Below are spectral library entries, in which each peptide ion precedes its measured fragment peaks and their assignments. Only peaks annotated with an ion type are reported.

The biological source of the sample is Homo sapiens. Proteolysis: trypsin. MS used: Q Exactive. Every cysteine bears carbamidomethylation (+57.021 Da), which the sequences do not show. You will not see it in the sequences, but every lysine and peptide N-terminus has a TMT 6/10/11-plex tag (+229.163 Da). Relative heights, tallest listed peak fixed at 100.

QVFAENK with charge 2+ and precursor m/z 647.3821
120.081; 3 imm. F,
219.113; 2 FA internal,
219.148; 2 VF-CO internal,
230.170; 100 tag ion,
247.144; 2 VF internal,
318.180; 2 VFA internal,
330.234; 33 a(1),
358.229; 74 b(1),
376.276; 17 y(1),
429.303; 14 a(2),
457.297; 35 b(2),
473.292; 4 y(2)-NH3,
490.319; 20 y(2),
576.371; 7 a(3),
587.340; 1 b(3)-NH3,
601.351; 3 y(3)-H2O,
604.366; 26 b(3),
619.362; 15 y(3),
658.375; 1 b(4)-NH3,
675.404; 17 b(4),
690.398; 22 y(4),
776.451; 4 a(5),
804.446; 14 b(5),
820.437; 2 y(5)-NH3,
837.468; 27 y(5),
890.490; 1 a(6),
918.491; 6 b(6),
936.530; 19 y(6)
Est. probability: 99%